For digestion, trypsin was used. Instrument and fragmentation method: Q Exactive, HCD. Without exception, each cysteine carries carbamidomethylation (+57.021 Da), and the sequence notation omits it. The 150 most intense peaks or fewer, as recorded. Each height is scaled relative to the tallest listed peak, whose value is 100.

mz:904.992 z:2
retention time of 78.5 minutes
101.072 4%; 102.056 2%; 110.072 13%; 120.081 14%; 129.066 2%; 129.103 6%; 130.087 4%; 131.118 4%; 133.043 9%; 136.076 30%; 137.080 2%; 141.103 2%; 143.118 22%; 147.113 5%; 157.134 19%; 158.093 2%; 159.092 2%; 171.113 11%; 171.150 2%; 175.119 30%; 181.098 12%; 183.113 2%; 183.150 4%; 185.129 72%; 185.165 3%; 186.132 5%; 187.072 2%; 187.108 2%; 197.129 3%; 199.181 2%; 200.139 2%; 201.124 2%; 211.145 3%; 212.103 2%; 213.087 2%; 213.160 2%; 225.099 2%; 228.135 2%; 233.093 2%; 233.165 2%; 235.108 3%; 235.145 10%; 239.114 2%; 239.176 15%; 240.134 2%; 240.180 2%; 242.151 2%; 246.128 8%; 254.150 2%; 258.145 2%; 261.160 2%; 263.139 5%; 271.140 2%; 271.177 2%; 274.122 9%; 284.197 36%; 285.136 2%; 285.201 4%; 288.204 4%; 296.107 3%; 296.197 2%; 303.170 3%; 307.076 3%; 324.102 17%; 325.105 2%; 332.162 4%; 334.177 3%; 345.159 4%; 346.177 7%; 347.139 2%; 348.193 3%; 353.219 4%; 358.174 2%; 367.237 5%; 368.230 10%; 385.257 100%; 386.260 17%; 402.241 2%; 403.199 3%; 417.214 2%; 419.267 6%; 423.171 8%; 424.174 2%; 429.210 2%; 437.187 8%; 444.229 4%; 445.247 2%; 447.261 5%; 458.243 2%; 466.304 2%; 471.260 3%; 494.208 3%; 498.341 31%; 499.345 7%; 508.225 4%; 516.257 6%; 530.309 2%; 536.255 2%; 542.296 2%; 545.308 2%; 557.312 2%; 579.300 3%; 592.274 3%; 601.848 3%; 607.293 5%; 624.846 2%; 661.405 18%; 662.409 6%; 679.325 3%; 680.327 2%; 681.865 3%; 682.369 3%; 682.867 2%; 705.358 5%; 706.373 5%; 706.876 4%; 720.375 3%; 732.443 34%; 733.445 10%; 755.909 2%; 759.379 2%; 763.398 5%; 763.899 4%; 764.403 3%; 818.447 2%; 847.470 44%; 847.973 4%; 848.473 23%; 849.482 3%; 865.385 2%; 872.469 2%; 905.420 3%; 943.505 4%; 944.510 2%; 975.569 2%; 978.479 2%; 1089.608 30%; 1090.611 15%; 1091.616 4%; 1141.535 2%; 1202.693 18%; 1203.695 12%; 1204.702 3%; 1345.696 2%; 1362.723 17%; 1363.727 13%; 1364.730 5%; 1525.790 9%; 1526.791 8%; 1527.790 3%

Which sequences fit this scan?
{"LAVYCLK[+114.0429]DAYLPLR": 0.99}

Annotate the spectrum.
y3 385.257
b2 185.129
y7 847.470
b3 284.197
y6 732.443
y4 498.341
y8 1089.608
y1 175.119
Y immonium 136.076
y7 M+1 848.473
internal AV-28 143.118
a2 157.134
y9 1202.693
y5 661.405
y10 1362.723
y3 M+1 386.260
internal YC 324.102
y8 M+1 1090.611
y10 M+1 1363.727
y9 M+1 1203.695
internal AV 171.113
y3-17 368.230
y6 M+1 733.445
internal VY-28 235.145
y11 1525.790
C(cam) immonium 133.043
internal CL 274.122
internal CL-28 246.128
y11 M+1 1526.791
internal VYC 423.171
internal YCL 437.187
y4 M+1 499.345
y5 M+1 662.409
a4 419.267
b2 M+1 186.132
y11^2 763.398
b5 607.293
y10 M+2 1364.730
b4 447.261
internal VY 263.139
b3 M+1 285.201
y2 288.204
y11^2 M+1 763.899
y8 M+2 1091.616
internal LP-28 183.150
y10^2 681.865
internal LP 211.145
y7 M+2 849.482
y9^2 601.848
y11 M+2 1527.790
internal YC-28 296.107
y9 M+2 1204.702
internal AVY 334.177
y10^2 M+1 682.369
b6 720.375
a5 579.300
internal K[+114.0429]DAY 592.274
internal LK[+114.0429]D 471.260
internal AYL 348.193
internal AVYC 494.208
y11^2 M+2 764.403
internal AY 235.108
internal YCLK[+114.0429] 679.325
internal K[+114.0429]D 358.174
y1-17 158.093
internal AYLP 445.247
y8^2 545.308
internal K[+114.0429]DA 429.210
y2-17 271.177
internal YC M+1 325.105
Y immonium M+1 137.080
y10-17 1345.696
y10^2 M+2 682.867
internal VYC M+1 424.174
internal LK[+114.0429]DA 542.296
internal VYCL 536.255
internal DA 187.072
internal YCLK[+114.0429] M+1 680.327

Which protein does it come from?
DNA polymerase delta catalytic subunit (POLD1, P28340), residues 508 to 521.